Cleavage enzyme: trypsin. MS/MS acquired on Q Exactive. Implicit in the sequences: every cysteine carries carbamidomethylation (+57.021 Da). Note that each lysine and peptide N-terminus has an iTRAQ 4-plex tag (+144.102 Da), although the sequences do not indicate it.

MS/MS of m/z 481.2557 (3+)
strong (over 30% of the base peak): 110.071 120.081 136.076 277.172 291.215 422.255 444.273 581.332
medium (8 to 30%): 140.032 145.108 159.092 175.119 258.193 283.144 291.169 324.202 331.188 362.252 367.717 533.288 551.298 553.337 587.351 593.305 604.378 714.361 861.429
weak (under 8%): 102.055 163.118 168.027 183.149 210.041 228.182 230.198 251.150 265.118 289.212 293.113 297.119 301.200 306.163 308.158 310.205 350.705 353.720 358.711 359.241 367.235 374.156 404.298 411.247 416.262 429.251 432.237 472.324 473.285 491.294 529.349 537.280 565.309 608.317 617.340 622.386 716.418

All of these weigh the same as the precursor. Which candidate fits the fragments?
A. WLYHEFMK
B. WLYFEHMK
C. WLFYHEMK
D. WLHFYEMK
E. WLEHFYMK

D

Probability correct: 0.99
Fragment ions:
- imm. E, 102.055
- imm. H, 110.071
- imm. F, 120.081
- imm. Y, 136.076
- tag ion, 145.108
- imm. W, 159.092
- internal LH, 251.150
- internal YE-CO, 265.118
- b3(2+), 291.169
- y1, 291.215
- internal YE, 293.113
- b1, 331.188
- y2, 422.255
- b2, 444.273
- y3-H2O, 533.288
- y3, 551.298
- a3, 553.337
- b3, 581.332
- y4, 714.361
- y5, 861.429